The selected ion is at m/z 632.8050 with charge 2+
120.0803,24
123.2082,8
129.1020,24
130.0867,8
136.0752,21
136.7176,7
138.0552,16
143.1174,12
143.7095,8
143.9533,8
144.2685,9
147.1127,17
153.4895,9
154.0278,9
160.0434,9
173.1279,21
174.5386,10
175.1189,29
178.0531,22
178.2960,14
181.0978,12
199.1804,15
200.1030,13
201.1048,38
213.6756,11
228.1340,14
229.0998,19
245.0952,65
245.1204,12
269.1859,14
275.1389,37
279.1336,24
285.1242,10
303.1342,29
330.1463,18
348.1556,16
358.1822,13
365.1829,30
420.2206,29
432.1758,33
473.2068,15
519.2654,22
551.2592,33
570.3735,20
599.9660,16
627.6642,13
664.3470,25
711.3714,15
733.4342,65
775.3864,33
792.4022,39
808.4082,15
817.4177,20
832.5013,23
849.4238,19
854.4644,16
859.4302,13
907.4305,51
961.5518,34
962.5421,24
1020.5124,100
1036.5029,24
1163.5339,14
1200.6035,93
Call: (+26.02)-AM(+15.99)LDQLMGTSR
Match probability: 90%
Runners-up: none
Modifications: an acetaldehyde adduct on the N-terminus and oxidation on M2
Monoisotopic mass: 1263.5951 Da
Error: +0.2 ppm
Bonds covered: 7 of 10
Source protein: Putative RNA-binding protein Luc7-like 2 (Luc7l2, Q7TNC4)
Residues: 9-19
Protein's organism: Mus musculus
Order not fixed by the main ion series: A1-M2, G8-S10
Ion assignments: 175.1189 is y1, 181.0978 is b2-CH4SO, 245.0952 is b2, 358.1822 is b3, 420.2206 is y4, 473.2068 is b4, 551.2592 is y5, 664.3470 is y6, 792.4022 is y7, 907.4305 is y8, 1020.5124 is y9

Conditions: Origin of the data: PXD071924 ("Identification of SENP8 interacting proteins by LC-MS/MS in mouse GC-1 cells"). The material is from Mus musculus. Sample conditions: strain: GC-1 spermatogonial cell line; material: cell lysate; extract: anti-Flag immunoprecipitation, in-gel digest. Cleavage enzyme: trypsin. Spectra from Orbitrap Fusion Lumos. Fragments with a clear isotope pattern were recalculated as singly charged ions.